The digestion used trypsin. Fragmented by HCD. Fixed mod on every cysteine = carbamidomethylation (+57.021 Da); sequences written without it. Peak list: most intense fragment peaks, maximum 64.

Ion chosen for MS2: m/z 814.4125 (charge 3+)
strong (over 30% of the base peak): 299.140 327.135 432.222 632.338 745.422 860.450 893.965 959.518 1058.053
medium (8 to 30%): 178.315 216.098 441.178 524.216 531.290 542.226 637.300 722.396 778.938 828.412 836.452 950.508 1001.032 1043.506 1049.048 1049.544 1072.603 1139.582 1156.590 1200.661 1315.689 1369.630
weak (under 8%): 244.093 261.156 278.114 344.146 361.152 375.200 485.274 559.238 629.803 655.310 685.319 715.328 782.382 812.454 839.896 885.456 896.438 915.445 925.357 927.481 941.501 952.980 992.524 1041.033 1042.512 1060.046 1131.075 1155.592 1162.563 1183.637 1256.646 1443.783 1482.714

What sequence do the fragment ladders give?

In neutral form, the 3+ precursor at m/z 814.4125 has a mass of 2440.216 Da.

y series, C-terminal end first, starting from the mass of water plus a proton (19.018):
y2 261.156: +242.138 = a gap that may be E + L/I, or K + N (this step gives no order)
y3 375.200: +114.044 = N
y4 432.222: +57.022 = G
y5 531.290: +99.068 = V
y6 632.338: +101.048 = T
y7 745.422: +113.084 = L/I
y8 860.450: +115.028 = D
y9 959.518: +99.068 = V
y10 1072.603: +113.085 = L/I
y11 1200.661: +128.058 = Q
y12 1315.689: +115.028 = D
y13 1443.783: +128.094 = K
Last y ion to MH+: 997.44 = residues not identified by this step

We read the b series from the N-terminus, starting from a proton (1.007):
b2 327.135: +326.128 = tentatively Y + Y
b3 441.178: +114.043 = N
b4 542.226: +101.048 = T
b5 655.310: +113.084 = L/I
b? 1369.630: +714.320 = residues not identified by this step
b? 1482.714: +113.084 = L/I

From b 655.310, y 1443.783 and the neutral mass: 343.14 = residues not identified by this step

Putting the steps together: {326.128}NTL{343.14}KDQLVDLTVGN{242.138}. This is not a full sequence. I and L are not distinguished.

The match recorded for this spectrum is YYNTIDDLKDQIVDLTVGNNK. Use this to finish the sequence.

The gap of 326.128 is YY, calculated 326.127.
The gap of 343.14 is DDL, calculated 343.138.
The gap of 242.138 is NK, calculated 242.138.
Its calculated mass is 2440.212 Da, and the precursor gives 2440.216.

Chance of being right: 99%
Explained peaks:
- 261.156: y2
- 375.200: y3
- 432.222: y4
- 531.290: y5
- 632.338: y6
- 745.422: y7
- 860.450: y8
- 959.518: y9
- 1072.603: y10
- 1200.661: y11
- 1315.689: y12
- 1443.783: y13
- 722.396: y13++
- 778.938: y14++
- 836.452: y15++
- 893.965: y16++
- 950.508: y17++
- 1001.032: y18++
- 1058.053: y19++
- 1139.582: y20++
- 327.135: b2
- 441.178: b3
- 542.226: b4
- 655.310: b5
- 1369.630: b11
- 685.319: b11++
- 1482.714: b12
- 941.501: y9-H2O
- 1183.637: y11-NH3
- 885.456: y16-NH3++
- 992.524: y18-NH3++
- 1049.048: y19-H2O++
- 1049.544: y19-NH3++
- 1131.075: y20-NH3++
- 524.216: b4-H2O
- 637.300: b5-H2O
- 839.896: b14-H2O++
- 896.438: b15-H2O++
- 299.140: a2
- 216.098: int(NT)
- 244.093: int(DQ)
- 278.114: int(YN)
- 344.146: int(IDD)
- 485.274: int(LKDQ)